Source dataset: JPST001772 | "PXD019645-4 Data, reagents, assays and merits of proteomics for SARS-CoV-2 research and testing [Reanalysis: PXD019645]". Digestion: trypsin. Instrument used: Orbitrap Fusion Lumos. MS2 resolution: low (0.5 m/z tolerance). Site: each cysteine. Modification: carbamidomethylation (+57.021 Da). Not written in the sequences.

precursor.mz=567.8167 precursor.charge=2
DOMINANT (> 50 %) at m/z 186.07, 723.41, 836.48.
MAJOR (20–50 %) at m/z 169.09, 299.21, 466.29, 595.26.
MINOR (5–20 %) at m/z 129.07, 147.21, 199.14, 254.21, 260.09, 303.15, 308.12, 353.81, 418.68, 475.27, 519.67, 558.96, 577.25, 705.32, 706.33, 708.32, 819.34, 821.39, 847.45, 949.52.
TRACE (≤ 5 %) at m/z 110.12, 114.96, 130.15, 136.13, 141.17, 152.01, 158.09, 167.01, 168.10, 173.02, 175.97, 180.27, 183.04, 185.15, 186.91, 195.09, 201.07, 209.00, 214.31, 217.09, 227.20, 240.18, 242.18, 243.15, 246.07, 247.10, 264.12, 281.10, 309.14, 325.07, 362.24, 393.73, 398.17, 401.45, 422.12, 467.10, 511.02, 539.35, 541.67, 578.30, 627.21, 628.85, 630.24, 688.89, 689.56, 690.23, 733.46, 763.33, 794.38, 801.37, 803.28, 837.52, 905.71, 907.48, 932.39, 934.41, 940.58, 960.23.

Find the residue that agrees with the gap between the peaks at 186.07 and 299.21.
The spacing of 113.14 matches leucine or isoleucine (L/I), whose residue mass is 113.08.

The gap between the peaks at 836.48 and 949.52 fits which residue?
Observed 113.04, residue mass 113.08, matched to leucine or isoleucine (L/I).

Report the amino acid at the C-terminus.
Lysine, symbol K.

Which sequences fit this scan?
#1 GQILQEYRK, probability 99%

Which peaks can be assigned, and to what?
129.07 = y1-H2O, 136.13 = Y immonium, 147.21 = y1, 158.09 = a2, 169.09 = b2-NH3, 186.07 = b2, 281.10 = b3-H2O, 299.21 = b3, 303.15 = y2, 362.24 = y5 2+, 418.68 = y6 2+, 466.29 = y3, 467.10 = y3 13C, 475.27 = y7 2+, 539.35 = y8 2+, 558.96 = prec-H2O 2+, 577.25 = y4-H2O, 595.26 = y4, 705.32 = y5-H2O, 706.33 = y5-NH3, 723.41 = y5, 836.48 = y6, 837.52 = y6 13C, 949.52 = y7

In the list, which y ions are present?
y1, y2, y3, y4, y5, y6, y7 and y8.

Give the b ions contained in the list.
b2 and b3.

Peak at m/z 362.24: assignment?
The annotation at m/z 362.24 is y5 2+, which stands for the last 5 residues (QEYRK), charge 2+.